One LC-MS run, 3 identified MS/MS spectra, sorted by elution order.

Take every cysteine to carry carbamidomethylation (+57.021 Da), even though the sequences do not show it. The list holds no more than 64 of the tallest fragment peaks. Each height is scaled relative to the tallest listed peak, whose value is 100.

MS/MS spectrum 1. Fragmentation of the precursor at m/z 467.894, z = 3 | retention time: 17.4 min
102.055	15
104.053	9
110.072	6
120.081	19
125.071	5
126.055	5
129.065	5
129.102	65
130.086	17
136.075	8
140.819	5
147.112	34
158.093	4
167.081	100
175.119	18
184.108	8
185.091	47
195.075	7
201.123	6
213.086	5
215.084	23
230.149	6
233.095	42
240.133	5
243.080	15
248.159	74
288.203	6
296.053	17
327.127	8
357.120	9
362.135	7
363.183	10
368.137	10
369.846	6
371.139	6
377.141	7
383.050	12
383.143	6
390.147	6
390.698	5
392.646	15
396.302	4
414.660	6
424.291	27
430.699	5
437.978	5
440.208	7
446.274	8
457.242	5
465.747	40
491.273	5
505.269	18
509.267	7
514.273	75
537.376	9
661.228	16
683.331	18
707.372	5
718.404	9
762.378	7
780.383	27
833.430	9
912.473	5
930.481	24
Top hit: EMNPPDNIKDTK (confidence 99%)
Mods: none
Molecular formula: C58H96N16O22S
Residues the ladder does not order: E1-N3, N7-I8
Marked peaks:
- y1, 147.112
- y2, 248.159
- y3, 363.183
- y4, 491.273
- y6, 718.404
- y7, 833.430
- y8, 930.481
- y8²⁺, 465.747
- y9²⁺, 514.273
- y1-H2O, 129.102
- y1-NH3, 130.086
- y2-H2O, 230.149
- y8-H2O, 912.473
- y9-H2O²⁺, 505.269
- b2-H2O, 243.080
- b3-H2O, 357.120
- a1, 102.055
- a2, 233.095
- internal PD-CO, 185.091
- internal PD, 213.086
- internal PDN, 327.127
- internal PDNI, 440.208
- internal PDNIKD, 683.331
- Imm-M, 104.053

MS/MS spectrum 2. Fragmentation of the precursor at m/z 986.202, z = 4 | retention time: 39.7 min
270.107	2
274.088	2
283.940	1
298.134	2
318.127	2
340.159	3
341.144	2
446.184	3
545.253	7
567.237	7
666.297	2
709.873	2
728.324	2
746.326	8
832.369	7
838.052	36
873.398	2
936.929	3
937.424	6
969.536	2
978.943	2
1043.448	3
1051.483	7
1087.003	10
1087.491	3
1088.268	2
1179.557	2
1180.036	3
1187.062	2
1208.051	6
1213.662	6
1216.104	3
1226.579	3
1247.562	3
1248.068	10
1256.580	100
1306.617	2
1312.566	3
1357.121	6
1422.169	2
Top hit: WMQVSNPEAGETVPGGQAQTGASTESGRQEWSSTHPR picked at isotope +1 (confidence 90%)
Mods: none
Molecular formula: C164H250N52O60S
Residues the ladder does not order: W1-M2, S5-N6, P7-V13, G15-Q17, Q19-T20, G21-R37
Marked peaks:
- y17²⁺, 936.929
- y19²⁺, 1051.483
- y20²⁺, 1087.003
- y23²⁺, 1208.051
- y24²⁺, 1256.580
- y24³⁺, 838.052
- b2, 318.127
- b3, 446.184
- b4, 545.253
- b6, 746.326
- y18-NH3²⁺, 978.943
- y24-H2O²⁺, 1247.562
- y24-NH3²⁺, 1248.068
- b12-H2O, 1312.566
- internal PGGQ, 340.159
- internal NPE, 341.144
- y17²⁺ M+1, 937.424

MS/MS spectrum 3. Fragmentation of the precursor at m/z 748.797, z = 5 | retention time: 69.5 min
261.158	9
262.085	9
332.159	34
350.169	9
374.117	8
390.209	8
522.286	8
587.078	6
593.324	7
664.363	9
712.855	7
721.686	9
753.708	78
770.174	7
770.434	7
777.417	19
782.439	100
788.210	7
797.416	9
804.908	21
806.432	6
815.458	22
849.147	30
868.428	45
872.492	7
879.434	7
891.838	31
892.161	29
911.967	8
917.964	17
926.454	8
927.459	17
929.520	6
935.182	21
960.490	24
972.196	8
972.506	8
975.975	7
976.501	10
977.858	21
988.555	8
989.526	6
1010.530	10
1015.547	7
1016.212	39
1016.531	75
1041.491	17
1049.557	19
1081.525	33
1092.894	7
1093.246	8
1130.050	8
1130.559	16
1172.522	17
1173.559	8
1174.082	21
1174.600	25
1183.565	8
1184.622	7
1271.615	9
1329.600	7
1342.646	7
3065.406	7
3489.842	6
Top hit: TTFLMVDEEQTVPFALRDENLKGVVYTTRPLR picked at isotope +1 (confidence 90%)
Mods: none
Molecular formula: C167H268N44O51S
Residues the ladder does not order: T1-F3, M5-V6, P13-R32
Marked peaks:
- y20³⁺, 782.439
- y21³⁺, 815.458
- y22³⁺, 849.147
- y23³⁺, 891.838
- y25³⁺, 977.858
- y26³⁺, 1016.212
- y28³⁺, 1092.894
- b3, 350.169
- y8-NH3, 988.555
- b3-H2O, 332.159
- internal DEE, 374.117

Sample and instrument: The sample was sourced from Homo sapiens. Experimental condition: material: urine; method: MStern blot, Q Exactive, 75 min gradient, DDA. Cleavage enzyme: trypsin. Fragmentation technique: HCD.